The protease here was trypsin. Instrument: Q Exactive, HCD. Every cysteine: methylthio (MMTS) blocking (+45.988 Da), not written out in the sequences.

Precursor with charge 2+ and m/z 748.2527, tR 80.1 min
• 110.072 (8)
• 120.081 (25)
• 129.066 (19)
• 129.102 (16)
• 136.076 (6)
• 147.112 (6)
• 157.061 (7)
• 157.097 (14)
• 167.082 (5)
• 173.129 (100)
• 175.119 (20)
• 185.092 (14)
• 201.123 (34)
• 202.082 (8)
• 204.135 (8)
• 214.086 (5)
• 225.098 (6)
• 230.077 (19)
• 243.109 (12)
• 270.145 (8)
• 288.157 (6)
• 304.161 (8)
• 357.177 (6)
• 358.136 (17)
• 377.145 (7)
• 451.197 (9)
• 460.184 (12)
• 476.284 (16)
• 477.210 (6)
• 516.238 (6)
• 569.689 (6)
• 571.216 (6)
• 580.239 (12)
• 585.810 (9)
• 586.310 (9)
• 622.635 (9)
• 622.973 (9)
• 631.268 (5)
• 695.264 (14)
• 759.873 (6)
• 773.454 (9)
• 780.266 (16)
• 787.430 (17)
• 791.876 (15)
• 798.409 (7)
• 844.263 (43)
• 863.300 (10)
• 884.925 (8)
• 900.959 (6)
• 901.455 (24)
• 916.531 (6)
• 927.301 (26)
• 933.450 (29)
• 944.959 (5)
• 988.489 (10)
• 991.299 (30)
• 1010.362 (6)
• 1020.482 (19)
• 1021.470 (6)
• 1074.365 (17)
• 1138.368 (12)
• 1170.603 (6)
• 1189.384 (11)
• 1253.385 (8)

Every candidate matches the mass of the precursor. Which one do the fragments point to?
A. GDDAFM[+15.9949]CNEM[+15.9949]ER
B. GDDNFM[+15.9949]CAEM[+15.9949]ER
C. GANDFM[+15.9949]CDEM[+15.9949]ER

C fits best. b and y ions that find a matching peak: 4 for A, 4 for B and 13 for C.

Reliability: 0.99
Marked peaks: 844.263 = y6; 991.299 = y7; 927.301 = y7-CH4SO; 120.081 = F immonium; 175.119 = y1; 129.066 = b2; 358.136 = b4; 1074.365 = y8-CH4SO; 780.266 = y6-CH4SO; 695.264 = y5; 243.109 = b3; 580.239 = y4; 1138.368 = y8; 451.197 = y3; 304.161 = y2; 1253.385 = y9; 377.145 = int(NDF); 225.098 = b3-H2O; 569.689 = y8++; 516.238 = y4-CH4SO; 631.268 = y5-CH4SO